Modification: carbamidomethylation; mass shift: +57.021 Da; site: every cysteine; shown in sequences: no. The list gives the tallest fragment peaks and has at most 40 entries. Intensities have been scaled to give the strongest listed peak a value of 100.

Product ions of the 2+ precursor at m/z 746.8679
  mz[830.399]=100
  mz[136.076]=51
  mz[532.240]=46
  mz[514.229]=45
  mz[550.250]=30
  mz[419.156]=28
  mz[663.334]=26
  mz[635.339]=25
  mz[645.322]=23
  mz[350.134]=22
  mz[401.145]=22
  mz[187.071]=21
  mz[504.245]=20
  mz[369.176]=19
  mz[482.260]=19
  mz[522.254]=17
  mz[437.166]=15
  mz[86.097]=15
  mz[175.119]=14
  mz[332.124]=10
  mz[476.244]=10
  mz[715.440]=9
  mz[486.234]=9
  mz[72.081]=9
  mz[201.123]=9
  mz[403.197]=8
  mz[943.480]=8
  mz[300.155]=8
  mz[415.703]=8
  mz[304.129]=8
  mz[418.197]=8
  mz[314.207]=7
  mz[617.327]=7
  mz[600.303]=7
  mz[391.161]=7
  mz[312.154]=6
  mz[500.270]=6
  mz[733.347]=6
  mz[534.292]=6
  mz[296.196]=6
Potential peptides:
#1 EGYSLLPQETAER, probability 0.99
Modified residues: none
Chemical formula: C64H101N17O24
Precursor mass error: +0.5 ppm
Matched intensity: 69%
Cleavages seen: 8 of 12
Taxon: Cryptococcus neoformans
Observed mass: 1491.721 Da
Matched peaks:
86.097 → immonium L/I
136.076 → immonium Y
175.119 → y1
187.071 → b2
201.123 → internal SL
296.196 → internal SLL-H2O
314.207 → internal SLL
332.124 → b3-H2O
350.134 → b3
415.703 → y7^2
419.156 → b4-H2O
437.166 → b4
476.244 → y4
522.254 → a5
532.240 → b5-H2O
550.250 → b5
635.339 → a6
645.322 → b6-H2O
663.334 → b6
733.347 → y6
830.399 → y7
943.480 → y8

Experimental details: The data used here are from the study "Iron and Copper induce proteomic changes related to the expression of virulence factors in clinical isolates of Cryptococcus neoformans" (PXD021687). This one is from Cryptococcus neoformans VNI. Recorded for this sample: strain: clinical isolate 2807 (VNI); material: cytoplasmic protein extract of yeast cells; medium: minimal medium. Peptides were generated by digestion with trypsin. Instrument = Q Exactive HF.